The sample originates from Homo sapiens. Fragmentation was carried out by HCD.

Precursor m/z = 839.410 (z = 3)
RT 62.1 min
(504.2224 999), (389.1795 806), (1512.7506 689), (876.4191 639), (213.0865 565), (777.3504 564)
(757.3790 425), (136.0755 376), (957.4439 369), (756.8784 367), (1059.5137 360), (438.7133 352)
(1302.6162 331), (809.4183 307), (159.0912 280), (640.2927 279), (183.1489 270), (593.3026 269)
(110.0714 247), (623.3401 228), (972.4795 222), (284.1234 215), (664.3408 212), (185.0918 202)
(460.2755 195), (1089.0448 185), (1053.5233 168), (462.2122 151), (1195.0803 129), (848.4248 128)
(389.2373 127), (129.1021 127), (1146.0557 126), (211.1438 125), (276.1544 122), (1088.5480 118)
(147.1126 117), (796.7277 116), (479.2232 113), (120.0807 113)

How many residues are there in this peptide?
Its length is 23 residues.

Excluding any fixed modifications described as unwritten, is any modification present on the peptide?
None to report.

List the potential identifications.
GAPDAGGLEHVPLGWSYWYALEK (99%)

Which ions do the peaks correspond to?
110.0714 is imm H; 129.1021 is y1-H2O; 136.0755 is imm Y; 147.1126 is y1; 159.0912 is imm W; 276.1544 is y2; 284.1234 is int(APD); 389.2373 is y3; 460.2755 is y4; 623.3401 is y5; 756.8784 is y12++; 757.3790 is y12++ 13C; 796.7277 is y21+++; 809.4183 is y6; 972.4795 is y7; 1059.5137 is y8; 1088.5480 is y19++; 1089.0448 is y19++ 13C; 1146.0557 is y20++; 1302.6162 is y10; 1512.7506 is y12